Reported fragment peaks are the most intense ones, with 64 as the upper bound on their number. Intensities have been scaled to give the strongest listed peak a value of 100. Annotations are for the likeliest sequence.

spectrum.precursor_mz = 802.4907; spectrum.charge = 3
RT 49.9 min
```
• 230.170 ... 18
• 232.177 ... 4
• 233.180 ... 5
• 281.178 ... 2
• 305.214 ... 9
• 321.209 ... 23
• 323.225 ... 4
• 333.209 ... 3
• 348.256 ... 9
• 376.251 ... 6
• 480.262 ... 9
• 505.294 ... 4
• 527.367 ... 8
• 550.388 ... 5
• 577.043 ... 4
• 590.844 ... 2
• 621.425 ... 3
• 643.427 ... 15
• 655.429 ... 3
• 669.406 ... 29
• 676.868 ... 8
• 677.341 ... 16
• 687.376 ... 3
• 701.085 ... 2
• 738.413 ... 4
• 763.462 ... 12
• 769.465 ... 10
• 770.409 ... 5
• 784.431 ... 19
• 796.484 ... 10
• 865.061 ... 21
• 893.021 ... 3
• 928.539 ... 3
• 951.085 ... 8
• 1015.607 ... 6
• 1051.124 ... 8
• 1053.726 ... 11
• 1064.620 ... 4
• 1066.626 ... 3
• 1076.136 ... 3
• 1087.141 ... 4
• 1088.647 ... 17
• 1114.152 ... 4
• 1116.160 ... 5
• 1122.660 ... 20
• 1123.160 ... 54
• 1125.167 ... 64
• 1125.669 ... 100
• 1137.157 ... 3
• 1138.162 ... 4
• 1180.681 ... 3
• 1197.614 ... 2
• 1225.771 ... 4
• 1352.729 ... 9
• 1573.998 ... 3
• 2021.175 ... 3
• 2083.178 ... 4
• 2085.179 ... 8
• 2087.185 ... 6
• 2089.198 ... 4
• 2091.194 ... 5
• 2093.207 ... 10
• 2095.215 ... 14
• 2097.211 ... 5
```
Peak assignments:
| m/z | ion |
|---|---|
| 1053.726 | y4 |
| 796.484 | p-H2O³⁺ |
| 348.256 | a1 |
| 305.214 | whole tag |
| 1352.729 | b7 |
| 527.367 | y4²⁺ |
| 676.868 | b7²⁺ |
| 951.085 | y9²⁺ |
| 1015.607 | y10²⁺ |
| 376.251 | b1 |
| 550.388 | y2 |
| 505.294 | b2 |
| 621.425 | y3 |
| 893.021 | b8²⁺ |
| 928.539 | b9²⁺ |
Matches:
1) (tmtpro)-AEADK(tmtpro)NDK(tmtpro)AVK(tmtpro) (prob. 0.90)
Mods: a TMTpro tag on the N-terminus, a TMTpro tag on K5, a TMTpro tag on K8 and a TMTpro tag on K11
Theoretical neutral mass: 2404.4432 Da
Error: +2.9 ppm
Bonds covered: 5 of 10
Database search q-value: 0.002
Order not shown by the fragments: A3-D7, V10-K11

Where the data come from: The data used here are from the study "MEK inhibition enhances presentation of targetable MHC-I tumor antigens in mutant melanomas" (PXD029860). Organism: Homo sapiens. Sample conditions: strain: SK-MEL-28; material: melanoma cells. The proteins had been digested by trypsin. Instrument: Orbitrap Exploris 480, HCD.